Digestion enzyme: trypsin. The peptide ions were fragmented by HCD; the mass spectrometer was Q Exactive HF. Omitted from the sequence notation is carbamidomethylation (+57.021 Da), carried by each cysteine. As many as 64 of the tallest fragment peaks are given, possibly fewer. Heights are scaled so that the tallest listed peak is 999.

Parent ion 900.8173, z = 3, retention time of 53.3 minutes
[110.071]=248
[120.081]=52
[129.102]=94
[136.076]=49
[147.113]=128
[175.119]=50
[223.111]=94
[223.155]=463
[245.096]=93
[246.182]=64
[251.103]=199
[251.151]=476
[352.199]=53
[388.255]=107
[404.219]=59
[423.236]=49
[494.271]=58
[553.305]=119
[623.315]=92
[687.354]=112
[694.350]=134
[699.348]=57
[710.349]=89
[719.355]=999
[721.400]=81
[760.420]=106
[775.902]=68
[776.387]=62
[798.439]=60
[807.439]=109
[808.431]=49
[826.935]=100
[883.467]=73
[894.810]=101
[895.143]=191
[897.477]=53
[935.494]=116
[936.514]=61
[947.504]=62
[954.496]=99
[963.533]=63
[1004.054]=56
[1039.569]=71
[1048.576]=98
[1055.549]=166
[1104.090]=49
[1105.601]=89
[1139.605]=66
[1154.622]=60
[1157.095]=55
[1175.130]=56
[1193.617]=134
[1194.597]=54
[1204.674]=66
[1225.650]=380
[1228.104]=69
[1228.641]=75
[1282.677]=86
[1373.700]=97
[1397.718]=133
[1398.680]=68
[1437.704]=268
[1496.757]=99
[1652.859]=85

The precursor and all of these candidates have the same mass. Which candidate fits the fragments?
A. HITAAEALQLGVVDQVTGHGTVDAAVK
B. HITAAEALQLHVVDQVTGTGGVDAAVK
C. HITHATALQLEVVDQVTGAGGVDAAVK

Option A.

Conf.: 99%
Fragment annotation: 251.151 b2, 223.155 a2, 1225.650 y25^2, 110.071 imm. H, 895.143 precursor-NH3^3, 1055.549 y11, 694.350 b7, 1397.718 y14, 147.113 y1, 553.305 b11^2, 935.494 b9, 807.439 b8, 388.255 y4, 760.420 y8, 894.810 precursor-H2O^3, 826.935 y17^2, 1496.757 y15, 954.496 y10, 1048.576 b10, 129.102 y1-H2O, 623.315 b6, 1105.601 b11, 1282.677 y13, 1652.859 y17, 883.467 y18^2, 1039.569 y21^2, 1204.674 b12, 1139.605 y23^2, 246.182 y2, 947.504 y19^2, 1154.622 y12, 404.219 b8^2, 494.271 b5, 699.348 y14^2, 1175.130 y24^2, 1004.054 y20^2, 1157.095 b23^2, 352.199 b3, 897.477 y9, 423.236 b4, 1104.090 y22^2
Probable second peptide in the scan: SYIPM(ox)TEEIYGAIAAR, 2+, precursor 900.94. Ions: 175.119 y1, 251.103 b2, 721.400 y7, 963.533 y9, 1193.617 y11, 1437.704 y13